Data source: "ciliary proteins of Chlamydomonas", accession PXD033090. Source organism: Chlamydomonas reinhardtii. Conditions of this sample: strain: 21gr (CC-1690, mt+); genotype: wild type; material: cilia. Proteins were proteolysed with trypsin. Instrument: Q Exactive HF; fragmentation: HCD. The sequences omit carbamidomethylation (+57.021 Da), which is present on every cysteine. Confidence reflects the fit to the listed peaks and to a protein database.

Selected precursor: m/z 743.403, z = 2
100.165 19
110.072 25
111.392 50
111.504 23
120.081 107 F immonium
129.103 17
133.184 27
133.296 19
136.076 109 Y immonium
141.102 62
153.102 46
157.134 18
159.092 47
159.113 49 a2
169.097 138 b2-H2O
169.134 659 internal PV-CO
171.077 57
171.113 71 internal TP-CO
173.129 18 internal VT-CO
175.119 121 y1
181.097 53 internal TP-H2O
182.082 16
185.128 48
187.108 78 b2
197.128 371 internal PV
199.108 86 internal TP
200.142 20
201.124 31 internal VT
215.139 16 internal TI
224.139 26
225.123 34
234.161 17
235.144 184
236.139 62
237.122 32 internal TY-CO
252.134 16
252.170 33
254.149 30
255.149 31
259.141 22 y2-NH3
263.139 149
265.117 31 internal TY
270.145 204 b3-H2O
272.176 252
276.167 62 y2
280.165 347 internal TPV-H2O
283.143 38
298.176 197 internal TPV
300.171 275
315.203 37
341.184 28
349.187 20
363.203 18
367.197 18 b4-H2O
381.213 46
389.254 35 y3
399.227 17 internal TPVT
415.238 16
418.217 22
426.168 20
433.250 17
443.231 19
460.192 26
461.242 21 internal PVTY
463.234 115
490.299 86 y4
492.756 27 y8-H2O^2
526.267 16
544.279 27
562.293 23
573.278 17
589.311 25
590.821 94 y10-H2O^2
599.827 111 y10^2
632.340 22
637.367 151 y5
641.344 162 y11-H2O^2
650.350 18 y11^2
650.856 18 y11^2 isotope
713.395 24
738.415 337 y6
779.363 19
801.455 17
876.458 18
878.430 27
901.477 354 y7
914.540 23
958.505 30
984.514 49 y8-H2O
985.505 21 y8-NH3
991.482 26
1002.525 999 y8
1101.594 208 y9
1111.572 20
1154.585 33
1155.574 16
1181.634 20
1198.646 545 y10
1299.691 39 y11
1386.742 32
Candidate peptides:
1. VSTPVTYTFTITR - 0.99
Mods: none
Formula: C68H108N16O21
Monoisotopic mass: 1484.7875 Da
Intensity explained: 71%
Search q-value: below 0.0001
Probably co-isolated: LAFYDYIGNNPAK, 2+, precursor 743.37. Ions: b2 (185.13), y3 (315.20), y7 (713.40), y8 (876.46), y9 (991.48)